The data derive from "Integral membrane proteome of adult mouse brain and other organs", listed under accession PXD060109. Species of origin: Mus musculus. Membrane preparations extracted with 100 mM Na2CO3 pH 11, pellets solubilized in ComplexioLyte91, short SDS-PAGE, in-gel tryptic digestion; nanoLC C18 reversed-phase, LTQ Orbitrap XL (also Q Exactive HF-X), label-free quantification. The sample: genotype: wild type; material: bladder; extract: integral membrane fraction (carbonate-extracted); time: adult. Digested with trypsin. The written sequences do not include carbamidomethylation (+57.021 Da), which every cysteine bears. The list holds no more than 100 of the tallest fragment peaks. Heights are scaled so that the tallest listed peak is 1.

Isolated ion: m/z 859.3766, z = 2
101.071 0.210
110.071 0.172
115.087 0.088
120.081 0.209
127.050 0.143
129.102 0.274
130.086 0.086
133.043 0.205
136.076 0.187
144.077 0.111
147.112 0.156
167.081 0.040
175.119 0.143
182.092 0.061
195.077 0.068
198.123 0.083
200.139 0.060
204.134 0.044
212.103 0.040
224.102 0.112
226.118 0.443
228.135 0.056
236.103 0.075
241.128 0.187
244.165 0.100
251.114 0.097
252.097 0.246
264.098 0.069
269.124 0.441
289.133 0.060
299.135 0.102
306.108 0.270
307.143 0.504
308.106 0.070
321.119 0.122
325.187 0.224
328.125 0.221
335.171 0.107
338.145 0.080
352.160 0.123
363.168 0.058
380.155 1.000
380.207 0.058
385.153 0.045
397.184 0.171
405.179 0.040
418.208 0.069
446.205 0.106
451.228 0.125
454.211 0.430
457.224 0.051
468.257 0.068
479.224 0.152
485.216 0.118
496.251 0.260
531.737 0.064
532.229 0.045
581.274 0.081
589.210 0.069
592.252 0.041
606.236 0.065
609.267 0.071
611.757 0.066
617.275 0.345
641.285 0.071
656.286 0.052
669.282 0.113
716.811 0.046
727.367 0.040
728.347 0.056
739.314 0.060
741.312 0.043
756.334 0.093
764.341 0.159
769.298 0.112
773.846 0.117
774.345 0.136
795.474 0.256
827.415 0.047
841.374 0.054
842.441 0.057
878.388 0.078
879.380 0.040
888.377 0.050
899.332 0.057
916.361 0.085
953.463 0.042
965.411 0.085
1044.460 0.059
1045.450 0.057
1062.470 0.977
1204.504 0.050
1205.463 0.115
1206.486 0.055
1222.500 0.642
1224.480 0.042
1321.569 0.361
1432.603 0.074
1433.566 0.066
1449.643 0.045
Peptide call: unknown